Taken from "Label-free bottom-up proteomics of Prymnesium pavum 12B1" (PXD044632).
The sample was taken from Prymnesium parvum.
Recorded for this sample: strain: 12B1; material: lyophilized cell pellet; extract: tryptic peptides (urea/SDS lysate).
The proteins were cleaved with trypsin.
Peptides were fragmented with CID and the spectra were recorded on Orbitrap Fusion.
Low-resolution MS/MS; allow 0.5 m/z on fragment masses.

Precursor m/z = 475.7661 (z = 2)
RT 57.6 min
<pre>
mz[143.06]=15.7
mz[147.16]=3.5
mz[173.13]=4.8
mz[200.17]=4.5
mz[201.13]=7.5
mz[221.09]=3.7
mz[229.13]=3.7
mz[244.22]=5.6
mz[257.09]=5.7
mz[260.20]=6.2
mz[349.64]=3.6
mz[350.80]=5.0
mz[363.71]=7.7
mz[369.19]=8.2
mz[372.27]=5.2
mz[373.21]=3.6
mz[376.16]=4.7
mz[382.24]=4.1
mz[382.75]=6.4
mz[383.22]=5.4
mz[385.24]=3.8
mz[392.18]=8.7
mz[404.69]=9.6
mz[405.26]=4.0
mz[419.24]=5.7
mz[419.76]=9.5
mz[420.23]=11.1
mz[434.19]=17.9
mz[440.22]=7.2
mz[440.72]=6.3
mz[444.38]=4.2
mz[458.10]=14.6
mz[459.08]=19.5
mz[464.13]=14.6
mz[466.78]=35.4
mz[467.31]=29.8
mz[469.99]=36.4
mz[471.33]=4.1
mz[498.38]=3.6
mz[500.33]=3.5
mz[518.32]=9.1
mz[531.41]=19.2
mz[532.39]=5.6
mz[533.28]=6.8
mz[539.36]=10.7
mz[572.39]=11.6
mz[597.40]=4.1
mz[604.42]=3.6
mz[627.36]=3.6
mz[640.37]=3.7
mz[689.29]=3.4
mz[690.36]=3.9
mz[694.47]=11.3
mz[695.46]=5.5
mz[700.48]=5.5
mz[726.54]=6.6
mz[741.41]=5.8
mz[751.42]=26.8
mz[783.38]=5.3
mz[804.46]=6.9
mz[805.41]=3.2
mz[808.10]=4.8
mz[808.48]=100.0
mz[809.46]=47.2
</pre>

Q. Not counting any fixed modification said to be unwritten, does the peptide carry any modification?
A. No, there is none to report.

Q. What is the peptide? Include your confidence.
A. AAGGYSALLK
Chance of being right: 99%

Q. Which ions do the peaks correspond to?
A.
ion	m/z
y1+ +K	147.16
y2+ +L	260.20
y4+ +AL	444.38
y5+ +S	531.41
y6+ +Y	694.47
y7+ +G	751.42
y8+ +G	808.48
y8++	404.69
b2+ +AA	143.06
b3+ +G	200.17
b4+ +G	257.09
b5+ +Y	420.23
b9+	804.46
a4+	229.13
a5+	392.18
precursor-H2O++	466.78
y5+ M+1	532.39
y6+ M+1	695.46
b9+ M+1	805.41
y8+ M+1	809.46

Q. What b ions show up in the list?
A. b2, b3, b4, b5 and b9.